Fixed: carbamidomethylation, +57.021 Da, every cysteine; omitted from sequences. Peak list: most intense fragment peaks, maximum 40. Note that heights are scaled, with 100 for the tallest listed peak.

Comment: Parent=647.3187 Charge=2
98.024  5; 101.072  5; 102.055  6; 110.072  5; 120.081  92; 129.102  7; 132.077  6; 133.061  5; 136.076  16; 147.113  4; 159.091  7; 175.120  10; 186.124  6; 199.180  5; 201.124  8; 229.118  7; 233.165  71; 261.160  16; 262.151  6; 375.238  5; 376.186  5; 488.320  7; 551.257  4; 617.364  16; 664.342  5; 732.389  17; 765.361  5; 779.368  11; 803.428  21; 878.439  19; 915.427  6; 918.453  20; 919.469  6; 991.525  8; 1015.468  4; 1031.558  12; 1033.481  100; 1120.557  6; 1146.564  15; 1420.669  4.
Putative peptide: FLDDADELLSR
Estimated confidence: secure, 99%
Other candidates: n/a
PTMs: none | Bond coverage: 10 of 10 | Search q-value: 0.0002 | Protein's organism: Sordaria macrospora | Neutral mass: 1292.623 Da
Fragment assignments:
102.055  Imm-E
120.081  Imm-F
175.120  y1+
201.124  int LS
229.118  int LD
233.165  a2+
261.160  b2+
262.151  y2+
375.238  y3+
376.186  b3+
488.320  y4+
617.364  y5+
732.389  y6+
803.428  y7+
918.453  y8+
1015.468  y9-H2O+
1033.481  y9+
1146.564  y10+

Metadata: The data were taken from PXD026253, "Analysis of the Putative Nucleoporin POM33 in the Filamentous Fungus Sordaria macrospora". The biological material was derived from Sordaria macrospora. Sample conditions: material: mycelium; medium: biomalt maize medium (BMM), liquid; time: 3 days growth; extract: anti-TagRFP-T pulldown, in-gel tryptic digest. The proteins had been digested by trypsin. Mass spectrometer: Q Exactive HF. Where isotope peaks gave a fragment's charge, it was converted to its singly charged m/z.